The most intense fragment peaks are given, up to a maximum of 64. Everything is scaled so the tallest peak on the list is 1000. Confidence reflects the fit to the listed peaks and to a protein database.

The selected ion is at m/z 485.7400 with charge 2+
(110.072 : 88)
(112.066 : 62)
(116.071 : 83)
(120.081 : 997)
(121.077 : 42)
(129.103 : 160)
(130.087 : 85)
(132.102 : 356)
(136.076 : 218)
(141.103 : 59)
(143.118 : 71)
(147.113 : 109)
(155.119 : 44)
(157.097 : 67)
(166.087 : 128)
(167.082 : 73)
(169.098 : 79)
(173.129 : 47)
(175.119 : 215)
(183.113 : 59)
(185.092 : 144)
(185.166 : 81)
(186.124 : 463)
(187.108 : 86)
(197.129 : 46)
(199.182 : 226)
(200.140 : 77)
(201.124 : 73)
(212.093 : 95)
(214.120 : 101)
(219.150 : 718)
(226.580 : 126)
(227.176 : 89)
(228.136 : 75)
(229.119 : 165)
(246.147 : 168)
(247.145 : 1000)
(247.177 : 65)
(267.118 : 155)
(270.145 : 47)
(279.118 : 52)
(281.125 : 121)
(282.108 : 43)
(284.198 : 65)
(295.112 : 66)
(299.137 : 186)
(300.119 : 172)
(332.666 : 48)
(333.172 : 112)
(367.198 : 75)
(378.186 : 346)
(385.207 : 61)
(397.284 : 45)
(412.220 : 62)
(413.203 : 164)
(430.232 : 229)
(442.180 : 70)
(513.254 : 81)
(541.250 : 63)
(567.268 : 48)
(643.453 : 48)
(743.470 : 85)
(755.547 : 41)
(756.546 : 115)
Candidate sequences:
- VFMYPSNI [99%]
Mods: none | Elemental formula: C46H67N9O12S | Mass error: +2.5 ppm | Matched intensity: 59% | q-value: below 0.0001 | Neutral mass: 969.465 Da | Order not fixed by the main ion series: V1-F2, P5-S6
Fragment ions: b2 = 247.145, immonium F = 120.081, a2 = 219.150, y1 = 132.102, b3 = 378.186, y4 = 430.232, immonium Y = 136.076, internal PSN = 299.137, y2 = 246.147, y2-NH3 = 229.119, y4-NH3 = 413.203, internal MY-CO = 267.118, internal PS = 185.092, internal PSN-H2O = 281.125, a4 = 513.254, y2-H2O = 228.136, internal PS-H2O = 167.082, internal FMY = 442.180, internal PS-CO = 157.097, internal MY = 295.112, b4 = 541.250, y4-H2O = 412.220, internal FM = 279.118

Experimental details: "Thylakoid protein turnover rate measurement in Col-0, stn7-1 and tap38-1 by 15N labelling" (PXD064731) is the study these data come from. Organism: Arabidopsis thaliana. Experimental condition: strain: Col-0; genotype: wild type; treatment: 15N metabolic labelling. The proteins had been digested by trypsin. Recorded with HCD fragmentation (instrument: Orbitrap Exploris 240).